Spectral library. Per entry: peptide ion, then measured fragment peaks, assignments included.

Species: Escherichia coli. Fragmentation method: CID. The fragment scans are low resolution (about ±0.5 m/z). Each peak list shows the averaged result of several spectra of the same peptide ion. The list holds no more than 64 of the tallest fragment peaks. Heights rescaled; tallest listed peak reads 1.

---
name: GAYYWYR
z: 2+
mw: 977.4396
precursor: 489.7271
moz: [174.90,247.00,252.90,280.90,291.80,338.00,365.00,365.70,366.30,408.60,425.60,426.10,426.80,427.10,440.10,453.70,454.70,455.00,467.20,467.50,468.20,469.50,470.20,470.70,471.00,471.50,472.00,472.30,473.00,473.50,476.30,476.70,477.70,478.20,478.70,479.20,479.70,480.10,480.40,480.70,481.20,481.70,524.20,525.00,561.20,605.70,616.00,618.10,618.70,619.20,619.70,624.80,625.20,641.00,653.30,687.20,688.20,688.50,696.00,696.50,740.10,740.50,850.30,851.10]
RelativeIntensity: [0.08,0.08,0.07,0.08,0.07,0.18,0.06,0.10,0.14,0.07,1.00,0.32,0.08,0.09,0.07,0.07,0.16,0.21,0.28,0.27,0.08,0.07,0.08,0.07,0.15,0.06,0.17,0.19,0.09,0.12,0.06,0.10,0.06,0.10,0.12,0.16,0.25,0.25,0.43,0.61,0.22,0.10,0.62,0.12,0.07,0.06,0.10,0.14,0.19,0.15,0.09,0.08,0.08,0.12,0.06,0.68,0.15,0.09,0.09,0.06,0.09,0.07,0.26,0.09]
label: ["y1",null,null,null,"b3","y2",null,null,null,null,"y5++",null,null,null,null,null,null,"b4",null,null,null,null,null,null,null,null,null,null,null,null,null,null,null,null,null,null,null,null,null,"precursor-H2O++",null,null,"y3",null,null,null,null,null,null,null,null,null,null,"b5",null,"y4","y4 iso1",null,null,null,null,null,"y5",null]
Match confidence: fairly confident, 95%